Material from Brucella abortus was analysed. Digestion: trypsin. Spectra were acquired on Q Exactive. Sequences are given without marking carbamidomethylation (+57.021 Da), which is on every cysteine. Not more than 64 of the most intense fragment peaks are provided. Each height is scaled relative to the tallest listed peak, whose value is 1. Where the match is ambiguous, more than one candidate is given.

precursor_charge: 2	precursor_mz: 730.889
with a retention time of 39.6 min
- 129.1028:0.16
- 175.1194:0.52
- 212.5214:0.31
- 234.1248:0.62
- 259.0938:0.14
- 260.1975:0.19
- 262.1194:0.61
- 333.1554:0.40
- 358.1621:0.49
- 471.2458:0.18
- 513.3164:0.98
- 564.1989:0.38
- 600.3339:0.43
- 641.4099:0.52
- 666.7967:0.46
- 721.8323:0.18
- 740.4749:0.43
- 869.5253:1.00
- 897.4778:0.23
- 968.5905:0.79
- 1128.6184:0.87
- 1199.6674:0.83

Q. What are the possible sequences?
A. {"NFACVEVKPQIR": 0.99}

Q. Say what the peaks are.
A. y1 at 175.1194 | a2 at 234.1248 | b2 at 262.1194 | b3 at 333.1554 | y4 at 513.3164 | y10++ at 600.3339 | y5 at 641.4099 | y6 at 740.4749 | y7 at 869.5253 | y8 at 968.5905 | y9 at 1128.6184 | y10 at 1199.6674

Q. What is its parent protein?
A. DUF5655 domain-containing protein (BruAb2_0387, Q578W8), residues 240 to 251.